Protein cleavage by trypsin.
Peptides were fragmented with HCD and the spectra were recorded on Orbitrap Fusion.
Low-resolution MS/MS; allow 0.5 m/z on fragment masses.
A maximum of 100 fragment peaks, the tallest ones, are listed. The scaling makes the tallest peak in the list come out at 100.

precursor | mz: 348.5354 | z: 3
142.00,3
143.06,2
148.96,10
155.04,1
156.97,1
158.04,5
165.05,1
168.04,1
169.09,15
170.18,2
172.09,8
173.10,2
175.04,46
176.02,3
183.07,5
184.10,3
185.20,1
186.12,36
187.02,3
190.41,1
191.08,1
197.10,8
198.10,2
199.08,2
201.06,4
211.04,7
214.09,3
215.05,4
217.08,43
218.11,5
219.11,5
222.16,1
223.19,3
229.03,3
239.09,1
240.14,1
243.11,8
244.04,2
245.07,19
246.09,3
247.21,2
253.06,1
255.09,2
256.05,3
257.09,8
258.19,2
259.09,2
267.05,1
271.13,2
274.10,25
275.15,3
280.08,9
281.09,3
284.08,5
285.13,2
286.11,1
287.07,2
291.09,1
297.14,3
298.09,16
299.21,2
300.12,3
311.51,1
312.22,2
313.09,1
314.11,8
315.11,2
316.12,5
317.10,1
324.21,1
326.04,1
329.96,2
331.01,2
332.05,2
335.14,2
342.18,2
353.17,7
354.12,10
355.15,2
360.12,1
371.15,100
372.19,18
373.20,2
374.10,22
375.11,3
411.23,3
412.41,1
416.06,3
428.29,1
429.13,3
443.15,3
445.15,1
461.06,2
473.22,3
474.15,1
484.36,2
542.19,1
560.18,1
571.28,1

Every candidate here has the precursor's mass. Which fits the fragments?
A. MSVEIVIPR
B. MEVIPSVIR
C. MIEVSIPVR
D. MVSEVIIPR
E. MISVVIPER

(C)
Matched b and y ions by option: 6 for A, 6 for B, 12 for C, 2 for D and 4 for E.

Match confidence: 99%
Peak labels: 175.04 -> y1 +R; 274.10 -> y2 +V; 371.15 -> y3 +P; 186.12 -> y3++; 245.07 -> b2 +MI; 374.10 -> b3 +E; 473.22 -> b4 +V; 354.12 -> y3-NH3; 217.08 -> a2; 355.15 -> y3-NH3 iso1; 372.19 -> y3 iso1; 375.11 -> b3 iso1